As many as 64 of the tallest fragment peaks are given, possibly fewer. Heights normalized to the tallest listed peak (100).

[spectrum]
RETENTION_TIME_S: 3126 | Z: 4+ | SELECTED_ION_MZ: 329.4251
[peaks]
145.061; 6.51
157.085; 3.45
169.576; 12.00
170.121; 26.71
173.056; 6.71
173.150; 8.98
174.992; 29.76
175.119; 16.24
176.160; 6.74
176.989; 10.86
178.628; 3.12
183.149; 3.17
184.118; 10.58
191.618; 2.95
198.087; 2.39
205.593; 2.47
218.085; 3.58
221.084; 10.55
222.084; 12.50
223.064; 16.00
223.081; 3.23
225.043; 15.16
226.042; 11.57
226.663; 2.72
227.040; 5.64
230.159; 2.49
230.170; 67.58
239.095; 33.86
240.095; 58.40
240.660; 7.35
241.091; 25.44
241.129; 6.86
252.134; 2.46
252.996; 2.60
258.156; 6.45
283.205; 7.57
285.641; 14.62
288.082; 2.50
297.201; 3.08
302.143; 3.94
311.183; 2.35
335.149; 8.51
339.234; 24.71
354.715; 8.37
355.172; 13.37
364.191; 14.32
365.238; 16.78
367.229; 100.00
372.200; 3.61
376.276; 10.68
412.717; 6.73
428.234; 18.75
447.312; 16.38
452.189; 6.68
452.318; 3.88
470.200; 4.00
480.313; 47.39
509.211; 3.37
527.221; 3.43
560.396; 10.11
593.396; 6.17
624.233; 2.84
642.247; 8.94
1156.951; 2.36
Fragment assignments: 367.229 -> b1; 230.170 -> cleaved tag; 480.313 -> b2; 339.234 -> a1; 175.119 -> y1; 184.118 -> b1++; 240.660 -> b2++; 258.156 -> y2-CH4SO; 593.396 -> b3; 452.318 -> a2; 372.200 -> y3-CH4SO; 297.201 -> b3++
Shortlist:
  (+229.16)-HLLNGDNM(+15.99)R [85%]
Mods: a TMT 6/10/11-plex tag on the N-terminus and oxidation on M8
Precursor error: -0.0 ppm
Species: Homo sapiens
Measured neutral mass: 1313.671 Da
Residues the ladder does not order: N4-M8

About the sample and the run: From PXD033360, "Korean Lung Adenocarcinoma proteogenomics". Material from Homo sapiens was analysed. Sample details: material: lung tissue; clinical group: never-smoker lung adenocarcinoma without EGFR or ALK alteration; extract: tryptic peptides, high-pH reversed-phase fraction, global proteome; fraction: 12. Proteolysis was carried out with trypsin. MS/MS on Q Exactive, fragmentation by HCD.